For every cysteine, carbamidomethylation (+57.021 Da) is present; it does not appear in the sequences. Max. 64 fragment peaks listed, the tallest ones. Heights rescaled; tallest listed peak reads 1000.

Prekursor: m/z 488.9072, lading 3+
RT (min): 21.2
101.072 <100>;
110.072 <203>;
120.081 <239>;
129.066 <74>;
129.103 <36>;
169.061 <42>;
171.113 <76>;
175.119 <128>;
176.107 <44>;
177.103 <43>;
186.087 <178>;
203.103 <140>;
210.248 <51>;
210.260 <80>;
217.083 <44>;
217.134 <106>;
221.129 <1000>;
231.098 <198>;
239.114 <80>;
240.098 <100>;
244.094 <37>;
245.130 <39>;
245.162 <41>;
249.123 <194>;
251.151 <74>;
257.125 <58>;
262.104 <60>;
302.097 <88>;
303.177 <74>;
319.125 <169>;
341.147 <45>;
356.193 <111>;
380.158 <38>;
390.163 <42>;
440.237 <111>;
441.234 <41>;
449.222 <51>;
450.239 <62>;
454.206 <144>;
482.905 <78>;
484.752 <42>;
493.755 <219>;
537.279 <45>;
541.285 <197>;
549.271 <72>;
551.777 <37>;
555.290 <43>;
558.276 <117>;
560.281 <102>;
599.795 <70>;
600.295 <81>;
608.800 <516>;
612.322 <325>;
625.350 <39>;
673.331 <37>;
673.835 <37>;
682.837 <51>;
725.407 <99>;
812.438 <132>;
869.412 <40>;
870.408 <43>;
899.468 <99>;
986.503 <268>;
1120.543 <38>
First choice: TFTESSSLATHQR
P(correct): 99%
PTMs: none; Elemental formula: C61H97N19O23; Matched intensity: 70%; Bond coverage: 11 of 12; Precursor neutral mass: 1463.700 Da
Peak annotations:
mz,ion
175.119,y1
303.177,y2
440.237,y3
541.285,y4
612.322,y5
725.407,y6
812.438,y7
899.468,y8
450.239,y8^2
986.503,y9
493.755,y9^2
558.276,y10^2
608.800,y11^2
249.123,b2
441.234,y8-18^2
484.752,y9-18^2
549.271,y10-18^2
599.795,y11-18^2
673.331,y12-18^2
221.129,a2
482.905,precursor-18^3
203.103,TE-28 internal
217.083,ES internal
231.098,TE internal
239.114,TH internal
244.094,SSS-18 internal
262.104,SSS internal
101.072,imm Q
110.072,imm H
120.081,imm F
600.295,y11-18^2 isotope
673.835,y12-18^2 isotope

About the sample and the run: Source species: Homo sapiens. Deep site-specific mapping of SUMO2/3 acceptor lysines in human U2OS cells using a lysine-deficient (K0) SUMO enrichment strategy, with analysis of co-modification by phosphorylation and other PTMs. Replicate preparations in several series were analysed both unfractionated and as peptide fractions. Sample conditions: strain: U2OS; material: cells; method: Q Exactive HF; fraction: F3. Proteolytic enzyme: trypsin. Fragmentation used: HCD.